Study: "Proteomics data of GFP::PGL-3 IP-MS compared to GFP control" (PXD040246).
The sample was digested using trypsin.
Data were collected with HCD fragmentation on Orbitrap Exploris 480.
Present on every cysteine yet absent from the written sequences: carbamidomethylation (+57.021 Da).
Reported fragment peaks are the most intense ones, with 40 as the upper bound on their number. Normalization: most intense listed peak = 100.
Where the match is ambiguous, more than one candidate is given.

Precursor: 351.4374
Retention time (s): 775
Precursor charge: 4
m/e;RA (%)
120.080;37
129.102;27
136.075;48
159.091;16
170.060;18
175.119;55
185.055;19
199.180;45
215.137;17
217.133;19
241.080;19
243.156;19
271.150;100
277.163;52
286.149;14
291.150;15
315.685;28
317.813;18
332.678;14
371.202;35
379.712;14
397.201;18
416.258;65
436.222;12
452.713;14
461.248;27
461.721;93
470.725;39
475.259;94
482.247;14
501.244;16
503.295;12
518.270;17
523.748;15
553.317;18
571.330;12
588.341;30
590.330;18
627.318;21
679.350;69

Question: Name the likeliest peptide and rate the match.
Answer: RGGPNYQEGLRR
Estimated probability: 0.99

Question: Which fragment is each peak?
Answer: {"b3": 271.150, "y1": 175.119, "imm(Y)": 136.075, "y6-NH3(2+)": 371.202, "y5(2+)": 315.685, "y7(2+)": 461.248, "a3": 243.156, "y10(3+)": 397.201, "y8(2+)": 518.270, "y6(2+)": 379.712, "b5": 482.247}